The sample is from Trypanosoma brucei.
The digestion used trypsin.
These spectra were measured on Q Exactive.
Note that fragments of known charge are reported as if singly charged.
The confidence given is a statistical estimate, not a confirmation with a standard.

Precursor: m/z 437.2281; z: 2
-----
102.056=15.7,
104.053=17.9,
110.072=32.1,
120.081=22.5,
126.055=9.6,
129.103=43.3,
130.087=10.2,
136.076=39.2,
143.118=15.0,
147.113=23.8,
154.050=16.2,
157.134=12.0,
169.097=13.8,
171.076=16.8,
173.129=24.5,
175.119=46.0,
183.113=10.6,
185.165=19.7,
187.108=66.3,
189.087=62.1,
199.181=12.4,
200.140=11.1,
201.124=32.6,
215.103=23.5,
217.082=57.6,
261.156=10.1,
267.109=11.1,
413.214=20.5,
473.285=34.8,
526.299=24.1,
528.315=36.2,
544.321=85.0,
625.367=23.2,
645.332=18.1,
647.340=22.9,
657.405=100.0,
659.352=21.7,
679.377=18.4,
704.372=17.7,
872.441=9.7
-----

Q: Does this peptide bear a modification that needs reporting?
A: No reportable modification.

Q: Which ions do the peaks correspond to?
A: 104.053 is imm M; 129.103 is y1-18; 130.087 is y1-17; 147.113 is y1; 187.108 is a2; 215.103 is b2; 261.156 is y2; 528.315 is y5; 659.352 is y6

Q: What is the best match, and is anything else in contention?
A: DVMPAVNK
Estimated confidence: 98%
Alternative assignments: none

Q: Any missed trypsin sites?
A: No.

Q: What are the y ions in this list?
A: y1, y2, y5 and y6.

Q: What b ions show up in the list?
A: b2.

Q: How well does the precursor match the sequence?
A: The m/z calculates to 437.2286, so the error is -1.1 ppm.